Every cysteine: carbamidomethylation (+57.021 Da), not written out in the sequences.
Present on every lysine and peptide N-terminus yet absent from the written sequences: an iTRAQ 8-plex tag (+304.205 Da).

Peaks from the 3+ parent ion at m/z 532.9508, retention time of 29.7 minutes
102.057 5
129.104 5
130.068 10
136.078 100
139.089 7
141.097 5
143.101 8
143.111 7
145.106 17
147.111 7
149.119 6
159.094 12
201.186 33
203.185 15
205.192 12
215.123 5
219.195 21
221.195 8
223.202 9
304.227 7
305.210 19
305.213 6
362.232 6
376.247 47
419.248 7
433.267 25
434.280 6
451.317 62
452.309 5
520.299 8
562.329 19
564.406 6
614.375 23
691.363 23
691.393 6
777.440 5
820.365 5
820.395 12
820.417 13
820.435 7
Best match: AWEEYYK (prob. 0.99)
Modified residues: only the fixed ones
Formula: C62[13C]14H109N15[15N]2O20
Theoretical neutral mass: 1595.8445 Da
Precursor mass error: -8.7 ppm
Cleavages seen: 6 of 6
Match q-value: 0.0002
Precursor neutral mass: 1595.831 Da
Identified fragments: immonium Y 136.078, immonium W 159.094, tag ion 305.210, b1 376.247, y1-NH3 434.280, y1 451.317, b2 562.329, y2 614.375, b3 691.363, y3 777.440, b4 820.417

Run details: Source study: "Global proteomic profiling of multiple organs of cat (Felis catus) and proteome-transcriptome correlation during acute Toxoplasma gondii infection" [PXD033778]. Taxon: Felis catus. Experimental condition: time: 7 days post-infection. Peptides were produced with trypsin as the protease. Analysis was carried out on TripleTOF 5600.